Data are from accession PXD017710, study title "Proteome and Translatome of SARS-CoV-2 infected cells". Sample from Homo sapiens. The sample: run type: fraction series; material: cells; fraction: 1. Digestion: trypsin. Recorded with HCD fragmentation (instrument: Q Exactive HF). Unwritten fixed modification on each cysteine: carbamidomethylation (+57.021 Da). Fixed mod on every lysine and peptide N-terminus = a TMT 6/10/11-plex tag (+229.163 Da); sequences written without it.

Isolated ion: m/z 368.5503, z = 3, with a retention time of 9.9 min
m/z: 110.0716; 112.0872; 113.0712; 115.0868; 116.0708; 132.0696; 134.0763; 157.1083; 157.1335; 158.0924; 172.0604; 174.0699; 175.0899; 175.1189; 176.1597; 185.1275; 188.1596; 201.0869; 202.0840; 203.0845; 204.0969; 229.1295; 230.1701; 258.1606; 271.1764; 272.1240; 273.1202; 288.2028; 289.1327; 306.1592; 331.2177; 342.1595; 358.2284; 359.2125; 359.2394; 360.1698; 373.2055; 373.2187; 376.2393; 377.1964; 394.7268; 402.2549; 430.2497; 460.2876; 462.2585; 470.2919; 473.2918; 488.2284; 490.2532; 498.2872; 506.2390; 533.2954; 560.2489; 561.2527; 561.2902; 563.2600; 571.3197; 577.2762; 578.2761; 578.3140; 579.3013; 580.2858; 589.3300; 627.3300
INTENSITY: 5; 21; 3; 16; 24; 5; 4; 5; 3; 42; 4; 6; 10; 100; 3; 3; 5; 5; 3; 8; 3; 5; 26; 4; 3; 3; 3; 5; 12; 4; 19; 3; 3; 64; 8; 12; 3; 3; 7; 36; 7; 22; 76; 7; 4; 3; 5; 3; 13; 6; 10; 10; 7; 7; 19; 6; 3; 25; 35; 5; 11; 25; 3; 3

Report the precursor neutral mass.
It comes to 1102.629 Da, via (m/z − 1.00728) × 3.

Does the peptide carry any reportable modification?
No, none.

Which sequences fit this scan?
ERETAIR (confidence 99%)

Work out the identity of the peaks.
- Imm-R-NH3, 112.0872
- y1-H2O+, 157.1083
- y1-NH3+, 158.0924
- y1+, 175.1189
- intact tag, 230.1701
- b2++, 258.1606
- y2-NH3+, 271.1764
- y2+, 288.2028
- a1+, 331.2177
- b1+, 359.2125
- y3+, 359.2394
- b4++, 373.2055
- y6++, 373.2187
- y4+, 460.2876
- b2-NH3+, 498.2872
- y5-H2O+, 571.3197
- y5+, 589.3300
- b3-NH3+, 627.3300

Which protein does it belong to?
Syntaxin-12 (STX12, Q86Y82), residues 183 to 189.